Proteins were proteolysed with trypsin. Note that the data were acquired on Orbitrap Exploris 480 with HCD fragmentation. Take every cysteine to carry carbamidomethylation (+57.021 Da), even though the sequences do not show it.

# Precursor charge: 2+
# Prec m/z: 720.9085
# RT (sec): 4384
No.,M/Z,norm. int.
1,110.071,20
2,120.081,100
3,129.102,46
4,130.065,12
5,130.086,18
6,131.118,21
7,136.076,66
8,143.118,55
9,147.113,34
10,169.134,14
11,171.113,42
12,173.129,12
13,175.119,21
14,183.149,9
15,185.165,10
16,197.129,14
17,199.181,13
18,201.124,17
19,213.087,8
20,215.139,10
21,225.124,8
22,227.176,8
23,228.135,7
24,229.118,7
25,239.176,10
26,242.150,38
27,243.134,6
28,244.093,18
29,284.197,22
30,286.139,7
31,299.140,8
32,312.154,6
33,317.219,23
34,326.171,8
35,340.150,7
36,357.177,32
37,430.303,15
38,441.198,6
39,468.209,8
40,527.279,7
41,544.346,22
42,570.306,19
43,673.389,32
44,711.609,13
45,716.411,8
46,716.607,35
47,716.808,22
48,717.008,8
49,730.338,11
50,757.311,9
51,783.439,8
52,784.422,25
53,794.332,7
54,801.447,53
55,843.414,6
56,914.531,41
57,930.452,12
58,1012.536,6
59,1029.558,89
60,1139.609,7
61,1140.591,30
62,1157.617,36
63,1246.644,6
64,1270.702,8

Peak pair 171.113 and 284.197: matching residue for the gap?
Peak-to-peak difference 113.084; matches leucine or isoleucine (L/I), residue mass 113.084.

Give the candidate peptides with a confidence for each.
GLLQDIQENLGIK
Assignment confidence: 99%

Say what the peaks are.
y1 +K at 147.113; y3 +GI at 317.219; y4 +L at 430.303; y5 +N at 544.346; y6 +E at 673.389; y7 +Q at 801.447; y8 +I at 914.531; y9 +D at 1029.558; y10 +Q at 1157.617; y11 +L at 1270.702; b2 +GL at 171.113; b3 +L at 284.197; b5 +QD at 527.279; y1-H2O at 129.102; y1-NH3 at 130.086; y7-H2O at 783.439; y7-NH3 at 784.422; y9-NH3 at 1012.536; y10-H2O at 1139.609; y10-NH3 at 1140.591; y10-H2O++ at 570.306; a2 at 143.118; int LL-CO at 199.181; int DI-CO at 201.124; int LL at 227.176; int NL at 228.135; int DI at 229.118; int LQ at 242.150; int QD at 244.093; int LQD at 357.177

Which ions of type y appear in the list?
y1, y3, y4, y5, y6, y7, y8, y9, y10 and y11.